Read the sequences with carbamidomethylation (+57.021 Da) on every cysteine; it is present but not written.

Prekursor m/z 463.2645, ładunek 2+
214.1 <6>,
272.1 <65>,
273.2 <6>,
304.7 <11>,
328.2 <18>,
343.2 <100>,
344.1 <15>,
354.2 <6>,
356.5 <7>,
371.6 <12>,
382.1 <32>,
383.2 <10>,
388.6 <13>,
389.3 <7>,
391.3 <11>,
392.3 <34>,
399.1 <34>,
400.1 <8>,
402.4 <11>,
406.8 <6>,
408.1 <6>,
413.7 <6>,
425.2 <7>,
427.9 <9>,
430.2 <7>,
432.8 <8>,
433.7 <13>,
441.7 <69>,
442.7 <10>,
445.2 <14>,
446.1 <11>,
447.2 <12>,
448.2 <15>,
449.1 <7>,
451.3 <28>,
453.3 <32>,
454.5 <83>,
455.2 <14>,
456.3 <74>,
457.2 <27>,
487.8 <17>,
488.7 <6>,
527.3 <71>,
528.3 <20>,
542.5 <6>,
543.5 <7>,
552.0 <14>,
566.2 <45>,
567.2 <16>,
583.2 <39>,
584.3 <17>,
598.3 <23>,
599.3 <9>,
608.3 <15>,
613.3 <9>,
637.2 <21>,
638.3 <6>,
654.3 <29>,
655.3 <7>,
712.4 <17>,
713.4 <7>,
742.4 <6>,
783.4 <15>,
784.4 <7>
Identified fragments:
272.1: y(2) +PR
343.2: y(3) +A
456.3: y(4) +L
527.3: y(5) +A
598.3: y(6) +A
712.4: y(7) +N
783.4: y(8) +A
392.3: y(8)^2
427.9: y(9)^2 +A
214.1: b(3) +AAA
328.2: b(4) +N
399.1: b(5) +A
583.2: b(7) +AL
654.3: b(8) +A
382.1: b(5)-NH3
566.2: b(7)-NH3
637.2: b(8)-NH3
454.5: parent-H2O^2
383.2: b(5)-NH3+i
400.1: b(5)+i
457.2: y(4)+i
528.3: y(5)+i
567.2: b(7)-NH3+i
584.3: b(7)+i
599.3: y(6)+i
638.3: b(8)-NH3+i
655.3: b(8)+i
713.4: y(7)+i
784.4: y(8)+i
Peptide call: AAANAALAPR
Est. probability: 99%
Calculated monoisotopic mass: 924.5141 Da
Precursor mass error: +0.4 ppm
Explained intensity: 66%
Cleavages seen: 8 of 9
Stretches of unproven order: P9-R10

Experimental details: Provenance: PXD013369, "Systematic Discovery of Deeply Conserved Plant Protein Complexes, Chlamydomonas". Species of origin: Chlamydomonas reinhardtii. Recorded for this sample: run type: fraction series; strain: UTEX 2337 (cell wall-less); material: whole cells; extract: nuclear extract (CelLytic PN kit); method: size exclusion fractionation (BioSep-SEC-s4000), Orbitrap Fusion; fraction: 14. Cleaved with trypsin. Low-resolution MS/MS; allow 0.5 m/z on fragment masses.